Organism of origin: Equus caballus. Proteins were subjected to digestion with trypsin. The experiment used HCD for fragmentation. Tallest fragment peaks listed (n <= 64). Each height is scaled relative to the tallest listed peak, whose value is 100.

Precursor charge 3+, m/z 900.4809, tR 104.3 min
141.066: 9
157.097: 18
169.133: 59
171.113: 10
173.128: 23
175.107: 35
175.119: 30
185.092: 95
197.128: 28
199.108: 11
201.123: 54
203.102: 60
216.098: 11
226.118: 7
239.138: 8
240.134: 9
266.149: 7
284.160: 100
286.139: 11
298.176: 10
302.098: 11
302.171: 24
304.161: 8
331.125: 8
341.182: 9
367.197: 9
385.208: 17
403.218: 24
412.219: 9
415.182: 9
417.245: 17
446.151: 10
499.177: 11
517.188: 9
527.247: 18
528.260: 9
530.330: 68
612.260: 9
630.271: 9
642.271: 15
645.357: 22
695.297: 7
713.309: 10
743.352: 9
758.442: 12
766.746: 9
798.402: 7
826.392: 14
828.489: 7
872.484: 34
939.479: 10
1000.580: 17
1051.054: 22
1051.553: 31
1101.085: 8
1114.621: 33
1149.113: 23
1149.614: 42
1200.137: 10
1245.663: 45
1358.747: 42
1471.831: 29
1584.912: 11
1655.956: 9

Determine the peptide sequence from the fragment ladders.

The precursor is at m/z 900.4809, its charge is 3+, and its neutral mass is 2698.421 Da.

Here is the y series, read from the C-terminus and starting from water plus a proton (19.018):
y1 175.119: +156.101 = R
y2 304.161: +129.042 = E
y3 417.245: +113.084 = L/I
y4 530.330: +113.085 = L/I
y5 645.357: +115.027 = D
y6 758.442: +113.085 = L/I
y7 872.484: +114.042 = N
y8 1000.580: +128.096 = K
y9 1114.621: +114.041 = N
y10 1245.663: +131.042 = M
y11 1358.747: +113.084 = L/I
y12 1471.831: +113.084 = L/I
y13 1584.912: +113.081 = L/I
y14 1655.956: +71.044 = A
Gap between the last y ion and the whole peptide (MH+): 1043.47 = a gap that this step does not resolve

The b ions, taken from the N-terminus, build up from a proton (1.007):
b2 203.102: +202.095 = a gap that fits A + M, or C + V, or T + T (order open)
b3 302.171: +99.069 = V
b4 403.218: +101.047 = T

Between the cleavages of b 403.218 and y 1655.956, by the precursor mass: 641.26 = a gap that this step does not resolve

The steps fix <202.095>VT<641.26>ALLLMNKNLDLLER, where a mass stands for residues that they leave open. Any L could be I.

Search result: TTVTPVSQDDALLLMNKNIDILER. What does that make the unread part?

202.095 Da is TT, whose residues add up to 202.095.
641.26 Da is PVSQDD, whose residues add up to 641.266.
The peptide's calculated mass is 2698.421 Da.

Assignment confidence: 99%
Labelled peaks:
- PV-CO internal, 169.133
- TP-CO internal, 171.113
- TV-CO internal, 173.128
- a2, 175.107
- y1, 175.119
- b2-H2O, 185.092
- PV internal, 197.128
- TP internal, 199.108
- TV internal, 201.123
- b2, 203.102
- SQ internal, 216.098
- b3-H2O, 284.160
- VTP internal, 298.176
- DDA internal, 302.098
- b3, 302.171
- y2, 304.161
- SQD internal, 331.125
- b4-H2O, 385.208
- b4, 403.218
- PVSQ internal, 412.219
- DDAL internal, 415.182
- y3, 417.245
- SQDD internal, 446.151
- PVSQD internal, 527.247
- y4, 530.330
- PVSQDD internal, 642.271
- y5, 645.357
- y6, 758.442
- y7, 872.484
- y8, 1000.580
- y18 2+, 1051.054
- y18 2+ M+1, 1051.553
- y9, 1114.621
- y20 2+, 1149.113
- y20 2+ M+1, 1149.614
- y10, 1245.663
- y11, 1358.747
- y12, 1471.831
- y13, 1584.912
- y14, 1655.956